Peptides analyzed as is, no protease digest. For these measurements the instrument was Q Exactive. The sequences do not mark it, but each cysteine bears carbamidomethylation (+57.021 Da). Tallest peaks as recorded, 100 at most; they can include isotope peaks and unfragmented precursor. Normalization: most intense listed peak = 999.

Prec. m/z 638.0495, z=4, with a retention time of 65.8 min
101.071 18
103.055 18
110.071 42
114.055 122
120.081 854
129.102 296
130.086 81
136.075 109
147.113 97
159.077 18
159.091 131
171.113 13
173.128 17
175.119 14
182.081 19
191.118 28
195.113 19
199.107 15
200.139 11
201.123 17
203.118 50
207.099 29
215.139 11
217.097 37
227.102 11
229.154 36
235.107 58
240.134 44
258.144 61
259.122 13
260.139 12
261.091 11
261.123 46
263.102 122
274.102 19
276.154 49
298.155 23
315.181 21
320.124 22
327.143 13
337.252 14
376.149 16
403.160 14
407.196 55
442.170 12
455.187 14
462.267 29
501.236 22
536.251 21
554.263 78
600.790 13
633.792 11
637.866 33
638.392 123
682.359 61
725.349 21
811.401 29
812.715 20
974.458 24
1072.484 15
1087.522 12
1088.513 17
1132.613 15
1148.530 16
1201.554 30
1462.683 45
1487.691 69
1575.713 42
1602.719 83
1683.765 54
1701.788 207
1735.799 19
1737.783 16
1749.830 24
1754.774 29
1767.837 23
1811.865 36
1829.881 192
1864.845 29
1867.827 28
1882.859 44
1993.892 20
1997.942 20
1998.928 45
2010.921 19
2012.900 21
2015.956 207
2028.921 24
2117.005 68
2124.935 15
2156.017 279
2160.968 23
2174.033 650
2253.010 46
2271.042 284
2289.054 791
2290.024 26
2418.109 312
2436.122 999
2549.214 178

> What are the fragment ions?
114.055: b1
120.081: F immonium
129.102: y1-H2O
130.086: y1-NH3
136.075: Y immonium
147.113: y1
159.077: int GT
159.091: W immonium
235.107: int FD-CO
258.144: y2-H2O
261.091: int ME
261.123: b2
263.102: int FD
274.102: int DGT
276.154: y2
315.181: int WK
320.124: int FDG
376.149: b3
407.196: y3
536.251: y4-H2O
554.263: y4
600.790: b10-H2O^2
633.792: p-NH3^4
682.359: y5
725.349: y17^3
811.401: y6
812.715: y19^3
974.458: y7
1087.522: y17^2
1088.513: y8
1201.554: b10-NH3
1487.691: y11
1575.713: b13
1602.719: y12
1683.765: y13-H2O
1701.788: y13
1811.865: y14-H2O
1829.881: y14
1867.827: b15
1997.942: y15-H2O
1998.928: y15-NH3
2015.956: y15
2117.005: y16
2156.017: y17-H2O
2174.033: y17
2271.042: y18-H2O
2289.054: y18
2418.109: y19-H2O
2436.122: y19

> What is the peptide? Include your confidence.
[Acetyl]-AFDGTWKVDRNENYEKFMEK (prob. 0.99)

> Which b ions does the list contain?
b1, b2, b3, b13 and b15.

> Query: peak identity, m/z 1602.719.
The peak at m/z 1602.719 is the ion y12, which here means the last 12 residues (DRNENYEKFMEK), charge 1+.

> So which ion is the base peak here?
The ion y19 accounts for m/z 2436.122: the last 19 residues (FDGTWKVDRNENYEKFMEK), charge 1+.